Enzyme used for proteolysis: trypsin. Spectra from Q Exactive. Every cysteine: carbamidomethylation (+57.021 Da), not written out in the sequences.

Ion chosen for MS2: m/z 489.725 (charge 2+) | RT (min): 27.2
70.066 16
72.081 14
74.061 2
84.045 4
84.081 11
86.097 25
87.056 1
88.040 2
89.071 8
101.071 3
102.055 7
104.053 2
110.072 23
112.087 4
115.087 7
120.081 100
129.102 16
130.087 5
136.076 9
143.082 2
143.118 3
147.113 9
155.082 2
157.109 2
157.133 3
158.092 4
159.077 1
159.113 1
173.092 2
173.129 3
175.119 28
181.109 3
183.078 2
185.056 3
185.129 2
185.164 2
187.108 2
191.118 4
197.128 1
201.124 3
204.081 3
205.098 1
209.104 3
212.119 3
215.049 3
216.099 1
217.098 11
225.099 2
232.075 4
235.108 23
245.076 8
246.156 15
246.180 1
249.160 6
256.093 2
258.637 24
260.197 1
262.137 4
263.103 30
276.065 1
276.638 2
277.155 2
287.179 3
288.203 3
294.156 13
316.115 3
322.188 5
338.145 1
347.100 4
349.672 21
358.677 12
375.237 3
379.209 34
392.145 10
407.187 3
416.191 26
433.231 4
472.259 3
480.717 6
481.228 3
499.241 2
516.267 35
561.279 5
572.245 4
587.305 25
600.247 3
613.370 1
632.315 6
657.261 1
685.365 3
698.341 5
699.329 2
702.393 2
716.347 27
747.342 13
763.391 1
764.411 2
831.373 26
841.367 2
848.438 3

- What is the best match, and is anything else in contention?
  FDEAHGFR
Certainty: 99%

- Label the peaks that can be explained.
  imm. E-H2O = 84.05, imm. D = 88.04, imm. E = 102.06, imm. H = 110.07, imm. R-NH3 = 112.09, imm. F = 120.08, y_1-H2O = 157.11, y_1-NH3 = 158.09, y_1 = 175.12, int(AH-CO) = 181.11, int(GF) = 205.10, int(AH) = 209.10, a_2 = 235.11, int(DE) = 245.08, y_4^2 = 258.64, b_2 = 263.10, y_5^2 = 294.16, int(DEA) = 316.12, y_2 = 322.19, int(EAH) = 338.15, y_6-H2O^2 = 349.67, y_6^2 = 358.68, y_3 = 379.21, b_3 = 392.15, y_7-H2O^2 = 407.19, y_7^2 = 416.19, p-H2O^2 = 480.72, y_4-NH3 = 499.24, y_4 = 516.27, a_5 = 572.25, y_5 = 587.31, b_5 = 600.25, b_6 = 657.26, y_6-H2O = 698.34, y_6 = 716.35, y_7 = 831.37